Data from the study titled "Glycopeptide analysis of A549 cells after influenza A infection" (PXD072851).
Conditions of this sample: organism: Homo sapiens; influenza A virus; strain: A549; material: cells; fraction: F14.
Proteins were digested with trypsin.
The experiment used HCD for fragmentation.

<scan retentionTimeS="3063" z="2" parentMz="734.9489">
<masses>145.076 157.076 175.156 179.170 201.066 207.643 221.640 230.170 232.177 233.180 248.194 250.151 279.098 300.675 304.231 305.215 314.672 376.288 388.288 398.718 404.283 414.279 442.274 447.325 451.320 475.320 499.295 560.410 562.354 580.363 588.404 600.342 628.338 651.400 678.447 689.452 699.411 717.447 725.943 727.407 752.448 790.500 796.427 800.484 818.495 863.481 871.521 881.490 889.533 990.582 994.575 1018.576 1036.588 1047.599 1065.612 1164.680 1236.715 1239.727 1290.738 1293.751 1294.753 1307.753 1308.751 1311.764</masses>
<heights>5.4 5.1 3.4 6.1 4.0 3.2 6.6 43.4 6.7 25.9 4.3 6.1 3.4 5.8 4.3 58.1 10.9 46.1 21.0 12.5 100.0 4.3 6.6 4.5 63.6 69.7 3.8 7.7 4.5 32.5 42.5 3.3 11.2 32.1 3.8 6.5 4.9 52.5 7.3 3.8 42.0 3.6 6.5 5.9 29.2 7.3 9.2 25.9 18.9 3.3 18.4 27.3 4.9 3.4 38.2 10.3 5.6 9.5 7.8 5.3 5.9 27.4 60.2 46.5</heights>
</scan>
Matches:
* [TMTpro]-VALETAEK[TMTpro] 0.99
PTMs: a TMTpro tag on the N-terminus and a TMTpro tag on K8
Error: +2.6 ppm
Share of listed intensity explained: 65%
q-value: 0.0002
Protein: Active breakpoint cluster region-related protein (ABR, Q12979)
Species: Homo sapiens
Observed mass: 1467.883 Da
Fragment assignments: 451.320 [y1]; 580.363 [y2]; 651.400 [y3]; 752.448 [y4]; 881.490 [y5]; 994.575 [y6]; 1065.612 [y7]; 404.283 [b1]; 475.320 [b2]; 588.404 [b3]; 717.447 [b4]; 818.495 [b5]; 889.533 [b6]; 1018.576 [b7]; 562.354 [y2-H2O]; 863.481 [y5-H2O]; 1047.599 [y7-H2O]; 800.484 [b5-H2O]; 871.521 [b6-H2O]; 376.288 [a1]; 447.325 [a2]; 560.410 [a3]; 689.452 [a4]; 790.500 [a5]; 990.582 [a7]; 725.943 [precursor-H2O^2]; 305.215 [cleaved tag]